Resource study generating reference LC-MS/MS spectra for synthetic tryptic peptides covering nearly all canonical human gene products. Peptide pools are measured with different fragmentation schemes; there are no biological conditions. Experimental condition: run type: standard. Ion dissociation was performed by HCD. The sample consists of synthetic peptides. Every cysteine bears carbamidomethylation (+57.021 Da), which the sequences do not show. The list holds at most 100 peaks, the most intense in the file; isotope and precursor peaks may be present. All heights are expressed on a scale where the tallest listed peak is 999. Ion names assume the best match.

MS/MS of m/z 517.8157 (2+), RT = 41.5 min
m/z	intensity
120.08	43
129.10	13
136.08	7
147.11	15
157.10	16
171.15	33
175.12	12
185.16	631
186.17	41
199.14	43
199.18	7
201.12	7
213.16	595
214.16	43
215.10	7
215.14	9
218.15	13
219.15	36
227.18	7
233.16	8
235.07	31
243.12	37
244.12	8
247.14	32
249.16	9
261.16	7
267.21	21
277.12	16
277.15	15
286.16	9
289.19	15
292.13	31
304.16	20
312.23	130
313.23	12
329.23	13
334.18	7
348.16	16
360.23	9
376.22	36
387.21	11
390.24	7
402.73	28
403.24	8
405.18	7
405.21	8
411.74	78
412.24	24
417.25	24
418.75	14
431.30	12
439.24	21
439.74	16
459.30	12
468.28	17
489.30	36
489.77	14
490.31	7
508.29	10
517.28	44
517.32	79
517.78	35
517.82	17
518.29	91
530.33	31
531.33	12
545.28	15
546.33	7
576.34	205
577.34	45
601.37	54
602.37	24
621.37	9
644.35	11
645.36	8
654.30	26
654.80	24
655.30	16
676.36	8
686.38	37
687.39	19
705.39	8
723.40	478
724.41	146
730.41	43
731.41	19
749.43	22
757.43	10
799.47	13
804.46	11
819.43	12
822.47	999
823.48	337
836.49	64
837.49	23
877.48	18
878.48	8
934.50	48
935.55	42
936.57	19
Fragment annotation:
822.47  y8+
185.16  a2+
213.16  b2+
723.40  y7+
823.48  y8+ 13C
576.34  y6+
724.41  y7+ 13C
312.23  b3+
411.74  y8++
577.34  y6+ 13C
214.16  b2+ 13C
120.08  imm F
935.55  y9+
186.17  a2+ 13C
376.22  y4+
219.15  int(VF-CO)
489.30  y5+
247.14  int(VF)
402.73  y8-H2O++
412.24  y8++ 13C
517.82  prec++
468.28  y9++
147.11  y1+
289.19  y3+
799.47  b8-H2O+
129.10  y1-H2O+
218.15  y2+
313.23  b3+ 13C
459.30  b4+
431.30  a4+
804.46  y8-H2O+
360.23  int(IVF)
705.39  y7-H2O+
403.24  y8-H2O++ 13C
546.33  b5+
490.31  y5+ 13C
201.12  y2-NH3+
334.18  int(VFS)
Top candidate: VIVFSLSAAK (confidence 0.99)
PTMs: none
Formula: C49H83N11O13
Calculated monoisotopic mass: 1033.6172 Da
Mass error: -0.3 ppm
Cleavages seen: 9 of 9
Order taken from the database: none